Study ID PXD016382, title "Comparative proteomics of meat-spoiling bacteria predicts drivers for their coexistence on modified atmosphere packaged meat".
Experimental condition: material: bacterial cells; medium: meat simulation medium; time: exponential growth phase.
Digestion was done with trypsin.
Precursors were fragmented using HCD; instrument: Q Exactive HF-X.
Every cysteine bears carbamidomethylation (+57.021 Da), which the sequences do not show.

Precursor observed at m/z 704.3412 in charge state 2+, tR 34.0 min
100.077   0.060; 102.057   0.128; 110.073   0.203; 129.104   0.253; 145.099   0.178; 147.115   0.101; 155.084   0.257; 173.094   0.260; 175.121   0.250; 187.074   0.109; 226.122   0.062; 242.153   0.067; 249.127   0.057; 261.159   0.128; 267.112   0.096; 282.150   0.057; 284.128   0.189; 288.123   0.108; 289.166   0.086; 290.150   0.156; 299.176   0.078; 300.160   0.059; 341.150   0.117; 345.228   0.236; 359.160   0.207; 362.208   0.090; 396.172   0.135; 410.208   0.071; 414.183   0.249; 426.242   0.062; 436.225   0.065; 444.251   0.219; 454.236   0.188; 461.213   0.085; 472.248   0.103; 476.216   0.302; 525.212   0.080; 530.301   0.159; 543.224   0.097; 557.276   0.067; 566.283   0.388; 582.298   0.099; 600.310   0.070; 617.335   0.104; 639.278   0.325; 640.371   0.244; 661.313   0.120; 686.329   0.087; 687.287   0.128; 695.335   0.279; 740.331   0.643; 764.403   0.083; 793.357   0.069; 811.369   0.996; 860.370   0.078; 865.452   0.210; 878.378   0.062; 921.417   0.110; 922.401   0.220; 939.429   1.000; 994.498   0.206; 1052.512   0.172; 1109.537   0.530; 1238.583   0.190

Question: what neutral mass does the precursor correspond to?
1406.668 Da. Working: subtract the proton mass 1.00728 from the m/z, then multiply by 2.

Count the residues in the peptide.
The peptide is 12 residues long.

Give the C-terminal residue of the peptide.
Residue: lysine (K).

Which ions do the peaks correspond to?
y1 147.115 | y2 261.159 | y3 362.208 | y5 530.301 | y6 617.335 | y7 764.403 | y8 865.452 | y9 994.498 | y10 2+ 566.283 | b3 414.183 | b4 543.224 | b7 878.378 | y1-H2O 129.104 | y6-NH3 600.310 | y10-H2O 2+ 557.276 | b4-H2O 525.212 | b7-H2O 860.370 | a1 102.057 | a2 249.127 | precursor-H2O 2+ 695.335 | imm. H 110.073

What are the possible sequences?
EFHETFSPATNK
Reliability: 0.99

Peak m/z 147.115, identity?
Peak at m/z 147.115, assigned y1: the last residue (K), charge 1+.